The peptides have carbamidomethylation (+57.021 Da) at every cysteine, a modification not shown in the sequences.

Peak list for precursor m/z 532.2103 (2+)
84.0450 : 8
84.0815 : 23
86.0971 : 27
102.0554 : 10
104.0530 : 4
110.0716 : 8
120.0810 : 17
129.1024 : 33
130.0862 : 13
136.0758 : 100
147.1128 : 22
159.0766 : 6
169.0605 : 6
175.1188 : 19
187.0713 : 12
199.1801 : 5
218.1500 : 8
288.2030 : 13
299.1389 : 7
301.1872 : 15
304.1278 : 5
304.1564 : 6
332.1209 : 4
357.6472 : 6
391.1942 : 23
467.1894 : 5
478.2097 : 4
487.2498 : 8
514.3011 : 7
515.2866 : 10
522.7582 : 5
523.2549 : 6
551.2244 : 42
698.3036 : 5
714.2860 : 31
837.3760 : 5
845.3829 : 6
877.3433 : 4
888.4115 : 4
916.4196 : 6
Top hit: EGYYCSER (prob. 0.99)
Modified residues: only the fixed ones | Share of listed intensity explained: 49% | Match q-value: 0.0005 | From protein: Hsp20/alpha crystallin family protein (EHO51_08960, A0A3G8M7R9) | Location: 109-116 | Precursor neutral mass: 1062.406 Da
Peaks accounted for: 84.0450 = immonium E-H2O, 102.0554 = a1, 136.0758 = immonium Y, 159.0766 = a2, 169.0605 = b2-H2O, 175.1188 = y1, 187.0713 = b2, 332.1209 = b3-H2O, 357.6472 = y5++, 391.1942 = y3, 551.2244 = y4, 714.2860 = y5, 877.3433 = y6

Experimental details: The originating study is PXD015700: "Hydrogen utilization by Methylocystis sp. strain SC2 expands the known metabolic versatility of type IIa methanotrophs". This sample is of Methylocystis hydrogenophila origin. Recorded for this sample: strain: SC2; material: cells. The enzyme used for digestion was trypsin. Acquisition instrument: Q Exactive.